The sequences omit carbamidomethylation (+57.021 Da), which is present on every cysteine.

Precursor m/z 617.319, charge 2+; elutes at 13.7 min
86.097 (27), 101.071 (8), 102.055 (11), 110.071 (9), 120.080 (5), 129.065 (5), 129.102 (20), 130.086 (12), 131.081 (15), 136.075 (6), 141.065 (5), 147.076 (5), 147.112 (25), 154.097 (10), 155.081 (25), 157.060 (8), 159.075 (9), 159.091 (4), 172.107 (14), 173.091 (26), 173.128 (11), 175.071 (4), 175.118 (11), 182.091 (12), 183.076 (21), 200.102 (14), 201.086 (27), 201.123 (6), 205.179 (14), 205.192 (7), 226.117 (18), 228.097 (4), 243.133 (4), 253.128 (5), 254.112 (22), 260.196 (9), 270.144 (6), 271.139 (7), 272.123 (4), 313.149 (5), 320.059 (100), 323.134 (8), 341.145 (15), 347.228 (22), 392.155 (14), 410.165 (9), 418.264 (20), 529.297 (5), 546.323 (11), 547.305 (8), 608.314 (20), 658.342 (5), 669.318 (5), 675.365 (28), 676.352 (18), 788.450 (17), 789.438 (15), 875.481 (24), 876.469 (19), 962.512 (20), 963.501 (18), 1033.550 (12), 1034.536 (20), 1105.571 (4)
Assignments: 147.112 -> y1 +K, 260.196 -> y2 +L, 347.228 -> y3 +S, 418.264 -> y4 +A, 547.305 -> y5 +Q[Deamidated], 676.352 -> y6 +Q[Deamidated], 789.438 -> y7 +L, 876.469 -> y8 +S, 963.501 -> y9 +S, 1034.536 -> y10 +A, 1105.571 -> y11 +A, 200.102 -> b2 +QA, 271.139 -> b3 +A, 129.102 -> y1-18, 130.086 -> y1-17, 529.297 -> y5-18, 658.342 -> y6-18, 182.091 -> b2-18, 183.076 -> b2-17, 253.128 -> b3-18, 254.112 -> b3-17, 341.145 -> b4-17, 669.318 -> b7-18, 101.071 -> a1, 172.107 -> a2, 608.314 -> p-18(2+), 131.081 -> internal AS-28, 141.065 -> internal AS-18, 147.076 -> internal SS-28, 157.060 -> internal SS-18, 159.075 -> internal AS, 173.091 -> internal Q[Deamidated]A-28, 173.128 -> internal SL-28, 175.071 -> internal SS, 201.086 -> internal Q[Deamidated]A, 201.123 -> internal SL, 243.133 -> internal LQ[Deamidated], 86.097 -> immonium L/I
Interpretation: QAASSLQ[Deamidated]Q[Deamidated]ASLK (0.55) / Q[Deamidated]AASSLQQ[Deamidated]ASLK (0.10) / QAASSLQQ[Deamidated]ASLK at M+1 (0.10) / QAASSLQ[Deamidated]QASLK at M+1 (0.05)

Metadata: The sample was obtained from Mus musculus. Co-immunoprecipitation proteomics from mouse hearts to examine interaction partners of BCKDH complex component DBT and of MCCA in wild type versus mitolnc-deficient mice. Specific antibody pull-downs are compared with IgG control pull-downs, with three biological replicates per group, each analysed as several runs. Sample conditions: genotype: wild type; treatment: anti-MCCA antibody pull-down. Proteolysis: trypsin. Acquisition details: instrument Q Exactive, fragmentation HCD.